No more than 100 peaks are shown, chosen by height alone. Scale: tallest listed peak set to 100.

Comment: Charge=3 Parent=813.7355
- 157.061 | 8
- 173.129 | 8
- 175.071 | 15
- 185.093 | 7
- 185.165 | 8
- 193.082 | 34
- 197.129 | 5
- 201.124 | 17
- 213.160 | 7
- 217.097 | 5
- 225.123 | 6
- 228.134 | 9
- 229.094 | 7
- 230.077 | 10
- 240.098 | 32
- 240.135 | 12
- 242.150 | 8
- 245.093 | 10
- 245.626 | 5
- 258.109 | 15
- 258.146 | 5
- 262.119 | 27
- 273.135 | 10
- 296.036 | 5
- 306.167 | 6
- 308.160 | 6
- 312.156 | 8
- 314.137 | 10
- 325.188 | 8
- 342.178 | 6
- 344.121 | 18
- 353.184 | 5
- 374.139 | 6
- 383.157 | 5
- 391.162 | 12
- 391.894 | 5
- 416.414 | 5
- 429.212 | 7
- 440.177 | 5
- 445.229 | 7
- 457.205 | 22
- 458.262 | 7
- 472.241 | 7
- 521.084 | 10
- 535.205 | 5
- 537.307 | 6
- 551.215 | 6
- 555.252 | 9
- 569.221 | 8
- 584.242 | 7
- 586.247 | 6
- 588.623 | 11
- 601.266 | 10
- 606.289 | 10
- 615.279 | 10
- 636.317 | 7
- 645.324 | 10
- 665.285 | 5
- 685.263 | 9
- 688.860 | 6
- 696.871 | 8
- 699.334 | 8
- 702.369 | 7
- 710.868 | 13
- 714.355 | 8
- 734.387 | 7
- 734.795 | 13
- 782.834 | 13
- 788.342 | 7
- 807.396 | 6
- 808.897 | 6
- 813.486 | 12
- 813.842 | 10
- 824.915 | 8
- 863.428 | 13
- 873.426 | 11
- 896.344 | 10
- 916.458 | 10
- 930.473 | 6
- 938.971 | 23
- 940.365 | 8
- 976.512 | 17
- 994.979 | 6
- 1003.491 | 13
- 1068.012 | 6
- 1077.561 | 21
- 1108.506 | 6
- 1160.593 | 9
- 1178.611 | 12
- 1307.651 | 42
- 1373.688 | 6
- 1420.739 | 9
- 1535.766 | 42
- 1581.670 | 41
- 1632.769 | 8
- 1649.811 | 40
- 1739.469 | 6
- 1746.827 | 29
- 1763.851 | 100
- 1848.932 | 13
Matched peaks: 193.082 [y2 +SS] | 306.167 [y3 +I] | 262.119 [b2 +FN] | 391.162 [b3 +E] | 606.289 [b5 +KS] | 734.387 [b6 +K] | 863.428 [b7 +E] | 976.512 [b8 +L] | 1077.561 [b9 +T] | 1178.611 [b10 +T] | 1307.651 [b11 +E] | 1420.739 [b12 +I] | 710.868 [b12 2+] | 1535.766 [b13 +D] | 1649.811 [b14 +N] | 1763.851 [b15 +N] | 938.971 [b16 2+ +I] | 1003.491 [b17 2+ +E] | 175.071 [y2-H2O] | 245.093 [b2-NH3] | 374.139 [b3-NH3] | 1160.593 [b10-H2O] | 645.324 [b11-H2O 2+] | 1632.769 [b14-NH3] | 1746.827 [b15-NH3] | 873.426 [b15-H2O 2+] | 994.979 [b17-NH3 2+] | 173.129 [internal IS-CO] | 201.124 [internal IS] | 228.134 [internal NI] | 229.094 [internal NN] | 230.077 [internal DN] | 240.098 [internal EQ-H2O] | 240.135 [internal EK-H2O] | 242.150 [internal QI] | 258.109 [internal EQ] | 258.146 [internal EK] | 342.178 [internal NNI] | 344.121 [internal DNN] | 445.229 [internal ELTT] | 457.205 [internal IDNN] | 458.262 [internal SKEL]
Possible peptides:
  FNEKSKELTTEIDNNIEQISS (near certain)
Mods: none; Monoisotopic mass: 2438.1813 Da; Precursor error: +1.4 ppm; Cleavages seen: 17 of 20; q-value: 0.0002; Order not shown by the fragments: F1-N2, K4-S5

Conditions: The sample is from Caenorhabditis elegans. Sample conditions: strain: syp-4::ha(ie29); gfp::cosa-1(meIs8); genotype: HA-tagged SYP-4, GFP-tagged COSA-1; material: meiotic nuclei from germline; time: young adult (48 hours after L1); medium: peptone-enriched nematode growth medium with E. coli OP50; treatment: bait: anti-HA antibody (SYP-4::HA); extract: anti-HA immunoprecipitation, in-gel digestion. Cleavage enzyme: chymotrypsin.